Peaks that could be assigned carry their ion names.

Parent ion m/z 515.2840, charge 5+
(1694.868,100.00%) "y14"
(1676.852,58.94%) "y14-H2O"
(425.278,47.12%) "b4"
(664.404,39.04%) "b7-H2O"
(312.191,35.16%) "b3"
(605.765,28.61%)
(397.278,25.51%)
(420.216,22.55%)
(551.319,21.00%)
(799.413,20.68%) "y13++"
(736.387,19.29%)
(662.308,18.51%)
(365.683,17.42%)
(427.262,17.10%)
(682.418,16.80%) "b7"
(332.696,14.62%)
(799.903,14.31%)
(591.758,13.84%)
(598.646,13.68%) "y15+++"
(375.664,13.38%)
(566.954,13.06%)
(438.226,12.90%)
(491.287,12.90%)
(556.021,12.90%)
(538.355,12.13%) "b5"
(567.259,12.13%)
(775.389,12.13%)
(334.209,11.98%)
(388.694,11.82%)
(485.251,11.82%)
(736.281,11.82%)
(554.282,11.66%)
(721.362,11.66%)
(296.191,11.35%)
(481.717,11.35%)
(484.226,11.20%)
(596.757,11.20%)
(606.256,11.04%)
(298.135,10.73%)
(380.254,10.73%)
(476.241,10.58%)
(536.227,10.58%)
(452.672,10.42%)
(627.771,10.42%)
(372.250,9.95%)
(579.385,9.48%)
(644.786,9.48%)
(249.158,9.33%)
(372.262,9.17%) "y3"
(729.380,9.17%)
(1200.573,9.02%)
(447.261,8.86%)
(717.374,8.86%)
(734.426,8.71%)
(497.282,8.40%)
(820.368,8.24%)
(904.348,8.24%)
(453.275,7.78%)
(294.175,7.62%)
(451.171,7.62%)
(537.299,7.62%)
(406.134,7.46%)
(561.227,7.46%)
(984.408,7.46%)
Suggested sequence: TPLIISGPVPQGDRHEFNELKPK (prob. 90%)
Formula: C116H186N32O34
Matched intensity: 35%
Bond coverage: 8 of 22
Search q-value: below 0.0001
Protein match: Protein translocase subunit SecA (secA, A0A1M5JL05)
Protein's organism: Flavobacterium johnsoniae
Order not shown by the fragments: T1-L3, S6-G7, Q11-L20, K21-K23

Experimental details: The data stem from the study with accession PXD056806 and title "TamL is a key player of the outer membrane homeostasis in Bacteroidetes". The specimen is from Flavobacterium johnsoniae. Conditions of this sample: medium: CYE medium. The protease here was trypsin. What were the spectra measured on? timsTOF Pro.